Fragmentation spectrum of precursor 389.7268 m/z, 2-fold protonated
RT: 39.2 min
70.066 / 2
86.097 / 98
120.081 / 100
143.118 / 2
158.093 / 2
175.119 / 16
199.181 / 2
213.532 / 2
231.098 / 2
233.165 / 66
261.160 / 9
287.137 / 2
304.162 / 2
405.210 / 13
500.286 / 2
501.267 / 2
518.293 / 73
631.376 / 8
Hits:
* FIGSLNK, 0.95
Precursor error: +0.7 ppm
Backbone bonds with an ion: 4 of 6
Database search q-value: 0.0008
Cleavage: one end was not made by the enzyme
Order not shown by the fragments: G3-S4, N6-K7
Interpreted peaks: 120.081 = Imm-F; 86.097 = Imm-L/I; 518.293 = b5; 233.165 = a2; 405.210 = b4; 261.160 = b2; 631.376 = y6; 500.286 = b5-H2O; 501.267 = y5-NH3

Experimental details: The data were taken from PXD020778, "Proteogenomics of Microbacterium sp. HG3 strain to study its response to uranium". This one is from Microbacterium sp. Experimental condition: strain: HG3. The protease used was trypsin. The instrument in this experiment was Q Exactive HF.